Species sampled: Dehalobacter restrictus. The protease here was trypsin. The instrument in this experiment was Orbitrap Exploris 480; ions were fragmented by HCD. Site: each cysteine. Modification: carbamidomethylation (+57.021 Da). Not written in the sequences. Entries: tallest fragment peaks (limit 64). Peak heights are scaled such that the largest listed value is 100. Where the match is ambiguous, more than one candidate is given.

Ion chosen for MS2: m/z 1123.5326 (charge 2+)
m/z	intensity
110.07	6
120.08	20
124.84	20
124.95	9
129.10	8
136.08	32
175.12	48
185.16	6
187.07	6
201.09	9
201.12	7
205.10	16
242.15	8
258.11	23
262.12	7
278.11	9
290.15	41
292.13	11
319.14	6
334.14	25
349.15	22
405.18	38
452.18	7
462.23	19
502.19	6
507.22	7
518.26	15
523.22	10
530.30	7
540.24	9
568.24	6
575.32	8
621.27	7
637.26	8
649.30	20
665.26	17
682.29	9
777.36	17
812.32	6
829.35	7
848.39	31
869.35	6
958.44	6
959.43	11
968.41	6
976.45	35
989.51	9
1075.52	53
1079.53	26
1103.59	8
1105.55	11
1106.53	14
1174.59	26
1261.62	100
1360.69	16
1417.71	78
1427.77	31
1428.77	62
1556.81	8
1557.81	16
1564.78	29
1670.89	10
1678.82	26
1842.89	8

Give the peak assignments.
175.12 (y1) | 290.15 (y2) | 518.26 (y4) | 649.30 (y5) | 777.36 (y6) | 848.39 (y7) | 976.45 (y8) | 1075.52 (y9) | 1174.59 (y10) | 1261.62 (y11) | 1360.69 (y12) | 1417.71 (y13) | 1564.78 (y14) | 1678.82 (y15) | 205.10 (b2) | 334.14 (b3) | 405.18 (b4) | 568.24 (b5) | 682.29 (b6) | 829.35 (b7) | 958.44 (y8-H2O) | 959.43 (y8-NH3) | 665.26 (b6-NH3) | 812.32 (b7-NH3) | 869.35 (b8-NH3) | 968.41 (b9-NH3) | 540.24 (a5) | 187.07 (internal GE) | 201.09 (internal EA) | 258.11 (internal GEA) | 262.12 (internal NF) | 278.11 (internal YN) | 319.14 (internal NFG) | 349.15 (internal AYN) | 120.08 (immonium F) | 136.08 (immonium Y)

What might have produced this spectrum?
1. FGEAYNFGVSVVQAQMLDDR (prob. 99%)

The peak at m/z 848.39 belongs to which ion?
The m/z 848.39 peak is y7, meaning the last 7 residues (AQMLDDR), charge 1+.

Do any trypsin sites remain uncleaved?
Count: 0.

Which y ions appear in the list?
y1, y2, y4, y5, y6, y7, y8, y9, y10, y11, y12, y13, y14 and y15.